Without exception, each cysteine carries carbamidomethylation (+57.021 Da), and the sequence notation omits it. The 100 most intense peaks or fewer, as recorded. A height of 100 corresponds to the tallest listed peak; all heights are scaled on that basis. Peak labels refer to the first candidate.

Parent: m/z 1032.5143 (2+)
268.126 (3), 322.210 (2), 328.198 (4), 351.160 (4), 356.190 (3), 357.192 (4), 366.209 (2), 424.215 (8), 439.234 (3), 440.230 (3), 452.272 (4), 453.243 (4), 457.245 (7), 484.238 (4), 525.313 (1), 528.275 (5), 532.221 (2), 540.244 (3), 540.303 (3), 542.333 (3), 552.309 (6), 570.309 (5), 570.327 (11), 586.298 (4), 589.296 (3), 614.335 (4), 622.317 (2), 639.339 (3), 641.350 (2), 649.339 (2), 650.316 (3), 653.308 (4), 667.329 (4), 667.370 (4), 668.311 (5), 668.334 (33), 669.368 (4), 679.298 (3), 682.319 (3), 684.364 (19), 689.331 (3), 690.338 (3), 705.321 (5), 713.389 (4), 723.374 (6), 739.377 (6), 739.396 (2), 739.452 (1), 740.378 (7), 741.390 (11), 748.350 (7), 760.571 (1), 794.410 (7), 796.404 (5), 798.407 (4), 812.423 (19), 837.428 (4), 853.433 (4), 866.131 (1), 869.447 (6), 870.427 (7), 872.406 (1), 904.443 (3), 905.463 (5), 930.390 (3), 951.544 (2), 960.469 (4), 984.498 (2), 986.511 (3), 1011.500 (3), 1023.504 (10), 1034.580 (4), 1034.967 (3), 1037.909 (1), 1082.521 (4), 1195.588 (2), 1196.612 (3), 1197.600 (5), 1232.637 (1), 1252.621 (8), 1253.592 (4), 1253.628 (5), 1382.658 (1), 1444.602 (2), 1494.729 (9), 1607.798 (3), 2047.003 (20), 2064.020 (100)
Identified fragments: 424.215 y_4 | 668.334 y_6 | 739.377 y_7 | 870.427 y_8 | 1195.588 y_11 | 1252.621 y_12 | 1494.729 y_15 | 1607.798 y_16 | 904.443 y_18(2+) | 356.190 b_4 | 457.245 b_5 | 570.327 b_6 | 684.364 b_7 | 741.390 b_8 | 812.423 b_9 | 869.447 b_10 | 589.296 y_11-H2O(2+) | 653.308 y_13-H2O(2+) | 682.319 y_14-NH3(2+) | 439.234 b_5-H2O | 552.309 b_6-H2O | 667.329 b_7-NH3 | 723.374 b_8-H2O | 794.410 b_9-H2O | 328.198 a_4 | 542.333 a_6 | 1023.504 p-H2O(2+) | 2064.020 p | 1253.628 y_12 isotope
Hits:
* AGQVTLNGAGPDLMAPFGGYK | 99%
Modifications: none
Chemical formula: C92H142N24O28S
Calculated monoisotopic mass: 2063.0146 Da
Error: -0.3 ppm
Share of listed intensity explained: 60%
Cleavages seen: 12 of 20
Source protein: Aldehyde dehydrogenase (CCNA_00424, A0A0H3C6U9)
Measured neutral mass: 2063.014 Da
Residues the ladder does not order: A1-Q3, P11-L13, P16-F17, G18-K21

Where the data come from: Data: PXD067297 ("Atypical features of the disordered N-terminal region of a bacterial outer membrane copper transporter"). The biological source of the sample is Caulobacter vibrioides NA1000. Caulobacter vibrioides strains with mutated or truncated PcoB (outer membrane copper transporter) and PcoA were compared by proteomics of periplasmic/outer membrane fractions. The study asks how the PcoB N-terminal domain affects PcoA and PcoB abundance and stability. Conditions of this sample: strain: NA1000; medium: PYE. The protease here was trypsin. Instrument of acquisition: timsTOF Pro.